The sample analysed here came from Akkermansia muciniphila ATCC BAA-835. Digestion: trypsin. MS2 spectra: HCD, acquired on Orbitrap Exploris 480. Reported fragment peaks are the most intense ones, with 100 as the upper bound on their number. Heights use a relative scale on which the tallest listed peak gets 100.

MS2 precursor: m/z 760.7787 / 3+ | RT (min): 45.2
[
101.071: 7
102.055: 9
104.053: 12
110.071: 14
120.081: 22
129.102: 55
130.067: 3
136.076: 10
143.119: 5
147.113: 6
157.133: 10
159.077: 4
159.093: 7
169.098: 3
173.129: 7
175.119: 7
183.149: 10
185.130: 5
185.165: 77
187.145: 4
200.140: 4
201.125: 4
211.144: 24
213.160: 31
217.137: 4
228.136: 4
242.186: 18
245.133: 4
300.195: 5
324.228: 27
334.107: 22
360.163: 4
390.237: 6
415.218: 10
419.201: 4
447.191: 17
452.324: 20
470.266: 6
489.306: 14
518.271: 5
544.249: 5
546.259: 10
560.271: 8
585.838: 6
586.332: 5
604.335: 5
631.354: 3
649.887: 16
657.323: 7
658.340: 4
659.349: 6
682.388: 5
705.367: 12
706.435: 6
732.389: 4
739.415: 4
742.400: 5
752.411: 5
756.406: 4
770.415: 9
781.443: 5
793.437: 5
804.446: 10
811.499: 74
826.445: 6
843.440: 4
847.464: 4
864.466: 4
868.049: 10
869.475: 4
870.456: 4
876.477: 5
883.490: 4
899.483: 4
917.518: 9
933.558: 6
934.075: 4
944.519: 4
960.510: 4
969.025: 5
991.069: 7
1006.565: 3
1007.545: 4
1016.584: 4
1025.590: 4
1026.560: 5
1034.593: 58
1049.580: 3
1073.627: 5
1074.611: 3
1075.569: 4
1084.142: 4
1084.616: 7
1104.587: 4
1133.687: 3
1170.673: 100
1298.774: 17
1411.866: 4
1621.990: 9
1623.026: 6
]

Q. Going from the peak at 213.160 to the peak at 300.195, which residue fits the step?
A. The residue matching the gap of 87.035 is serine (S), residue mass 87.032.

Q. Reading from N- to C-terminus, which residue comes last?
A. Lysine (K).

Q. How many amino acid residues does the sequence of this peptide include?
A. 22 residues.

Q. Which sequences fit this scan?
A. LVSDMLPLLKPGVLVTDVGSVK - firm, 99%

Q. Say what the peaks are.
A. {"imm(M)": 104.053, "y1-H2O": 129.102, "y1": 147.113, "internal VT-CO": 173.129, "internal LP-CO": 183.149, "a2": 185.165, "internal VT": 201.125, "internal LP": 211.144, "b2": 213.160, "internal ML-CO": 217.137, "internal LK": 242.186, "internal ML": 245.133, "b3": 300.195, "internal LPL": 324.228, "internal SDM": 334.107, "y4": 390.237, "b4": 415.218, "internal SDML": 447.191, "internal PLLK": 452.324, "y5": 489.306, "b5": 546.259, "y12 2+": 585.838, "y6": 604.335, "y13 2+": 649.887, "b6": 659.349, "y7": 705.367, "y14 2+": 706.435, "b7": 756.406, "y8": 804.446, "y16 2+": 811.499, "y17 2+": 868.049, "b8": 869.475, "y9": 917.518, "y18 2+": 933.558, "y19 2+": 991.069, "y10": 1016.584, "y20-H2O 2+": 1025.590, "y20 2+": 1034.593, "y11": 1073.627, "y21 2+": 1084.142, "y12": 1170.673, "y13": 1298.774, "y14": 1411.866, "y16": 1621.990}

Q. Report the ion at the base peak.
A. That peak, m/z 1170.673, is y12: the last 12 residues (PGVLVTDVGSVK), charge 1+.